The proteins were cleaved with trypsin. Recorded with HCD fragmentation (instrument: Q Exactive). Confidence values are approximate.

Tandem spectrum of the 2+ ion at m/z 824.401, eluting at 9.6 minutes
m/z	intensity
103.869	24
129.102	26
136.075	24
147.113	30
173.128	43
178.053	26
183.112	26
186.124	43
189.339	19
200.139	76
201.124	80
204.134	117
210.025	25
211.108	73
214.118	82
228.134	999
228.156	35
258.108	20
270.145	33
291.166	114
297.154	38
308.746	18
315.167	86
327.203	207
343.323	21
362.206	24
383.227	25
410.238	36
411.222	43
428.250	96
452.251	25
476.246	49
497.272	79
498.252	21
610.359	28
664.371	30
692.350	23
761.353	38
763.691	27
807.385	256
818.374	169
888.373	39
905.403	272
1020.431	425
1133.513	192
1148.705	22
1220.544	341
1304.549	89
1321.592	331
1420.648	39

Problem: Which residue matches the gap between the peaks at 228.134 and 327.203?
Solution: Here the gap is 99.069, a match for valine (V) with its residue mass of 99.068.

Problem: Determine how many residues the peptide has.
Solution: Residues: 17.

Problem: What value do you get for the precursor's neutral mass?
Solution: Computed: 1646.787 Da. Method: (m/z − 1.00728) × 2.

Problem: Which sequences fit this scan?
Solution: {"INVTSLDSGGNNNASGK": "99%"}

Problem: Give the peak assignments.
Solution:
ion	m/z
y1	147.113
y2	204.134
y3	291.166
y4	362.206
y5	476.246
y8	761.353
y9	818.374
y10	905.403
y11	1020.431
y12	1133.513
y13	1220.544
y14	1321.592
b2	228.134
b3	327.203
b4	428.250
y1-H2O	129.102
y2-H2O	186.124
y10-NH3	888.373
b2-NH3	211.108
b4-H2O	410.238
b4-NH3	411.222
b5-H2O	497.272
b5-NH3	498.252
b6-H2O	610.359
a2	200.139
int VT-CO	173.128
int VT-H2O	183.112
int VT	201.124
int NV	214.118
int NVT-H2O	297.154
int NVT	315.167

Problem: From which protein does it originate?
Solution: Probable serine/threonine-protein kinase roco5 (roco5, Q1ZXD6, Dictyostelium discoideum), residues 176 to 192.

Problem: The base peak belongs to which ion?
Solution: m/z: 228.134 | Ion: b2 | Description: the first 2 residues (IN), charge 1+